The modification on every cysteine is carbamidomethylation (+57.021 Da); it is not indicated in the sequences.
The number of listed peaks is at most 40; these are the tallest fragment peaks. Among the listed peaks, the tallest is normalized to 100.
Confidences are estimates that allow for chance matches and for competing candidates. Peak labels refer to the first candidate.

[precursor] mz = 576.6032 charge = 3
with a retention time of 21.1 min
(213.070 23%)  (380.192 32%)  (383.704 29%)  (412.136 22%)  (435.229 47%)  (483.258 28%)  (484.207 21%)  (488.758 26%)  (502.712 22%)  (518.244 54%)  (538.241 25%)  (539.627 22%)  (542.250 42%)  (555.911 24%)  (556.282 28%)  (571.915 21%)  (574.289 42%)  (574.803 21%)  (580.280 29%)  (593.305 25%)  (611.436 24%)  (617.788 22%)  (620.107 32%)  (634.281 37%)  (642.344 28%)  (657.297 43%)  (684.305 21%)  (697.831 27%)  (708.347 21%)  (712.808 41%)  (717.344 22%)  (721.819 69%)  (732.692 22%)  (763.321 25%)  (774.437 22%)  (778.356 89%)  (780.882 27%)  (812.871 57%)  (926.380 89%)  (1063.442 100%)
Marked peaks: 634.281 = y5, 763.321 = y6, 926.380 = y7, 1063.442 = y8, 657.297 = y10^2, 721.819 = y11^2, 778.356 = y12^2, 712.808 = y11-18^2, 380.192 = int(IEH)
Putative IDs:
1. TAIEHIHYEDENTR (confident)
Modified residues: none | Bond coverage: 7 of 13 | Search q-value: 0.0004 | Observed mass: 1726.788 Da

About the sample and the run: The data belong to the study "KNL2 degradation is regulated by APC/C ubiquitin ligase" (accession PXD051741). The sample was prepared from Arabidopsis thaliana. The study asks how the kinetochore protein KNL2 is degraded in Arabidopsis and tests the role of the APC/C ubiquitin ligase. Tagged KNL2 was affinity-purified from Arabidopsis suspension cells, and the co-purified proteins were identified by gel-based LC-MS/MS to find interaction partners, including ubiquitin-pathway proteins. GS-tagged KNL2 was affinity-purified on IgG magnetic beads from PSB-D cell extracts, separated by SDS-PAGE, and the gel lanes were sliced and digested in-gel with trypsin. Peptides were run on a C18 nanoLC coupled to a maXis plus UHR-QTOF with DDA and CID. Recorded for this sample: extract: IgG bead affinity purification, in-gel tryptic digest. Proteins were proteolysed with trypsin. The peptides were measured on maXis.